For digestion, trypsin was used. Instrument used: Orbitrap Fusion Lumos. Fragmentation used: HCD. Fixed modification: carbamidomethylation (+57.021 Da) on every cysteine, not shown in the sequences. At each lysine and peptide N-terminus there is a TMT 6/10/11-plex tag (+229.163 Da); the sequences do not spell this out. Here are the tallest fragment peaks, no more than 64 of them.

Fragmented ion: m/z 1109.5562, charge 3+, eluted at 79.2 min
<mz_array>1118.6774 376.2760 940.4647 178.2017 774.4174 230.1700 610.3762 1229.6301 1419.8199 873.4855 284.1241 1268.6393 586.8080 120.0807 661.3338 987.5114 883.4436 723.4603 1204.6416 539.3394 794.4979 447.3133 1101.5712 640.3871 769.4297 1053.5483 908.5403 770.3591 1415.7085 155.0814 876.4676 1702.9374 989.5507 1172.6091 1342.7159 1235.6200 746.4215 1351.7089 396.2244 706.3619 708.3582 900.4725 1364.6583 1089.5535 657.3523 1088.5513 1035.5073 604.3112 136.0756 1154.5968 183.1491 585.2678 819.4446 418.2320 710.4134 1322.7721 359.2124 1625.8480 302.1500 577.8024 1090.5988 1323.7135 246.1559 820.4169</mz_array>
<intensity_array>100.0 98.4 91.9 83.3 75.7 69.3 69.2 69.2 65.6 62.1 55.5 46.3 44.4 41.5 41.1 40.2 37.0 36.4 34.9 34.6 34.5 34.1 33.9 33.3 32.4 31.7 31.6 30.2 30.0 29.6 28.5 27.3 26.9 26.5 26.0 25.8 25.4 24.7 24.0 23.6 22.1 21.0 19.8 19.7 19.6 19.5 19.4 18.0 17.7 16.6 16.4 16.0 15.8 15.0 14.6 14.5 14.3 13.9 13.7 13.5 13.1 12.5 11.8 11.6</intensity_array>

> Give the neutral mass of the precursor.
The value is 3325.647 Da, the product of (m/z − 1.00728) and 3.

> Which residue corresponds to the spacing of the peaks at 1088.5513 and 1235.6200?
Difference 147.0687, in line with phenylalanine (F) (residue mass 147.0684).

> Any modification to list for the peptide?
No, none to report.

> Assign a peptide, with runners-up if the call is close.
GMWGLVNNAGISTFGEVEFTSMETYK
Confidence: high, 99%
Could also be: nothing close

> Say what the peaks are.
ion	m/z
y1	376.2760
y2	539.3394
y3	640.3871
y4	769.4297
y5	900.4725
y7	1088.5513
y8	1235.6200
y9	1364.6583
b2	418.2320
b3	604.3112
b4	661.3338
b5	774.4174
b6	873.4855
b8	1101.5712
b9	1172.6091
b10	1229.6301
b11	1342.7159
y5-NH3	883.4436
b9-H2O	1154.5968
a5	746.4215
imm. F	120.0807
imm. Y	136.0756
tag ion	230.1700
y7 13C	1089.5535

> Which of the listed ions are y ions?
y1, y2, y3, y4, y5, y7, y8 and y9.